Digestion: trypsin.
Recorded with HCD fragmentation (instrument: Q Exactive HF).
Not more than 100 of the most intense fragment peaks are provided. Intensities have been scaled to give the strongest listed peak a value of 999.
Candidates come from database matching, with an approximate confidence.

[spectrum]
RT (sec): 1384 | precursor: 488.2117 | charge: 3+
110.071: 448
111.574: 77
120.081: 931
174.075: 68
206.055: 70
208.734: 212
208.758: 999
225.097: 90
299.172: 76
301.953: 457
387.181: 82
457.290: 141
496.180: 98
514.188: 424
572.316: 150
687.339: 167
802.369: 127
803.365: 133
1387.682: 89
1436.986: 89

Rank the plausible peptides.
1. HSSDSFDDDGRPK (confidence 0.99)

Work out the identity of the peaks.
- y4, 457.290
- y5, 572.316
- y6, 687.339
- y7, 802.369
- b2, 225.097
- b5, 514.188
- b5-H2O, 496.180
- imm H, 110.071
- imm F, 120.081

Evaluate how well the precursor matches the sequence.
The mass error is +0.8 ppm, as the calculated m/z is 488.2113.

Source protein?
Amino acid permease 5 (AAP5, Q8GUM3), residues 15 to 27 (other genes whose proteins hold it: 1).

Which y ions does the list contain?
y4, y5, y6 and y7.

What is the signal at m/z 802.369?
The peak at m/z 802.369 comes from y7, that is, the last 7 residues (DDDGRPK), charge 1+.